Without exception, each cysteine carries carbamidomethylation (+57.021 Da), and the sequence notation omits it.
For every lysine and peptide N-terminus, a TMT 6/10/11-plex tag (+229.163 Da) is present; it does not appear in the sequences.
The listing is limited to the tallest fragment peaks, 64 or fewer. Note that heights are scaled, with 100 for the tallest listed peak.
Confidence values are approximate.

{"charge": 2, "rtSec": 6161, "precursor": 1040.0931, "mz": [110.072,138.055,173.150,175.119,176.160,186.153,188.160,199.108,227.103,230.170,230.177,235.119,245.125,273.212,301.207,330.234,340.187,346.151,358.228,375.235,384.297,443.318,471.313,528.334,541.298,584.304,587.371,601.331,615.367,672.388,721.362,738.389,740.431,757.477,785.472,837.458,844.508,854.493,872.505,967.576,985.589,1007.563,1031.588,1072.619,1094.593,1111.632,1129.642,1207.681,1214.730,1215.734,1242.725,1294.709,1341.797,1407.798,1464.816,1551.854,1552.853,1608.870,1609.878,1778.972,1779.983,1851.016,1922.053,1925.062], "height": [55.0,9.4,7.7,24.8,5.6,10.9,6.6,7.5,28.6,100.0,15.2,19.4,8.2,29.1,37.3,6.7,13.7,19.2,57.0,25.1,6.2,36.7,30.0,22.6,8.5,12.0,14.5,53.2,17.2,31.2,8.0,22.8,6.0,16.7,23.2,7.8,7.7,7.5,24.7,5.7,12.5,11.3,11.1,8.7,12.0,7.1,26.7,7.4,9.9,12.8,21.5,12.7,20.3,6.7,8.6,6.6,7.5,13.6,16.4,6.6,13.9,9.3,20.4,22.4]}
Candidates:
1. AGLGSGLSLSGLVHPELSR - 0.99
Modifications: only the fixed ones | Calculated monoisotopic mass: 2078.1687 Da | Intensity explained: 86% | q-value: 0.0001 | Source protein: Very long-chain specific acyl-CoA dehydrogenase, mitochondrial (ACADVL, P49748) | Location: 513-531 | Order not fixed by the main ion series: P15-E16, L17-S18
Identified fragments: Imm-H at 110.072, y(1) at 175.119, internal-PE-CO at 199.108, internal-PE at 227.103, tag ion at 230.170, internal-HP at 235.119, y(2)-NH3 at 245.125, a(1) at 273.212, b(1) at 301.207, a(2) at 330.234, internal-PEL at 340.187, b(2) at 358.228, y(3) at 375.235, a(3) at 443.318, b(3) at 471.313, b(4) at 528.334, y(5)-NH3 at 584.304, a(5) at 587.371, y(5) at 601.331, b(5) at 615.367, b(6) at 672.388, y(6)-NH3 at 721.362, y(6) at 738.389, a(7) at 757.477, b(7) at 785.472, y(7) at 837.458, a(8) at 844.508, b(8)-H2O at 854.493, b(8) at 872.505, b(9)-H2O at 967.576, b(9) at 985.589, y(9) at 1007.563, b(10) at 1072.619, y(10) at 1094.593, b(11)-H2O at 1111.632, b(11) at 1129.642, y(11) at 1207.681, a(12) at 1214.730, a(12) M+1 at 1215.734, b(12) at 1242.725, y(12) at 1294.709, b(13) at 1341.797, y(13) at 1407.798, y(14) at 1464.816, y(15) at 1551.854, y(15) M+1 at 1552.853, y(16) at 1608.870, y(16) M+1 at 1609.878, y(18) at 1778.972, y(18) M+1 at 1779.983

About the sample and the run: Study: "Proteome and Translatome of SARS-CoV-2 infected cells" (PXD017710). Taxonomy: Homo sapiens. Digested with trypsin. The fragmentation method was HCD, and the measurements were made on Q Exactive HF.